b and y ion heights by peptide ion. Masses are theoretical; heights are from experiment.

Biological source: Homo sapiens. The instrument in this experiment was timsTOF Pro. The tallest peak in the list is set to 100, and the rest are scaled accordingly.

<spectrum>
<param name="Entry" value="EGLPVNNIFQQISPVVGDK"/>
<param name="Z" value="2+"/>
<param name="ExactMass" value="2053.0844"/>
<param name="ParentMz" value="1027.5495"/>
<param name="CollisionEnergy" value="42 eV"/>
<peak_mz>300.155 319.161 397.208 418.230 517.298 614.351 701.383 724.362 814.467 837.446 942.525 1112.573 1217.652</peak_mz>
<rel_int>100 61 59 63 47 24 45 25 37 36 18 26 22</rel_int>
<assignment>"b3" "y3" "b4" "y4" "y5" "y6" "y7" "b7" "y8" "b8" "y9" "b10" "y11"</assignment>
</spectrum>

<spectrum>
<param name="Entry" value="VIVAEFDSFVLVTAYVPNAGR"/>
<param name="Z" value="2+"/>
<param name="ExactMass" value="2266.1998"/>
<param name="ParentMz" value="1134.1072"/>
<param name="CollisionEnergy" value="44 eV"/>
<peak_mz>514.273 659.376 776.405 847.442 948.490 1107.572 1160.642 1220.656</peak_mz>
<rel_int>100 29 60 27 55 9 21 5</rel_int>
<assignment>"y5" "b6" "y7" "y8" "y9" "b10" "y11" "b11"</assignment>
</spectrum>

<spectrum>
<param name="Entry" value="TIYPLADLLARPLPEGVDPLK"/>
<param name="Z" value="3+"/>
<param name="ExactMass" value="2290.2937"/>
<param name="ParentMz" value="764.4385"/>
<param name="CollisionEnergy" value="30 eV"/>
<peak_mz>588.339 702.914 852.488 957.557 1039.088</peak_mz>
<rel_int>100 55 95 94 56</rel_int>
<assignment>"b5" "y13++" "y16++" "y18++" "y19++"</assignment>
</spectrum>

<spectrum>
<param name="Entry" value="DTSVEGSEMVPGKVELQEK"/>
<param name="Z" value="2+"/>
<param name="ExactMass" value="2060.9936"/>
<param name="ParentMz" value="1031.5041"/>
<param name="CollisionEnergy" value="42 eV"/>
<peak_mz>403.182 676.278 936.362 1027.578 1035.430 1126.647</peak_mz>
<rel_int>80 100 85 48 40 39</rel_int>
<assignment>"b4" "b7" "b9" "y9" "b10" "y10"</assignment>
</spectrum>

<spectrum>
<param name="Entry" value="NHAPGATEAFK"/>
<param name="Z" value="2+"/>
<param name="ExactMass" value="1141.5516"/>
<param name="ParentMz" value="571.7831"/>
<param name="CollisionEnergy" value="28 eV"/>
<peak_mz>252.109 323.146 420.199 666.346 723.367 778.348 820.420 849.385 891.457 1028.516</peak_mz>
<rel_int>100 52 44 49 53 15 72 66 12 31</rel_int>
<assignment>"b2" "b3" "b4" "y6" "y7" "b8" "y8" "b9" "y9" "y10"</assignment>
</spectrum>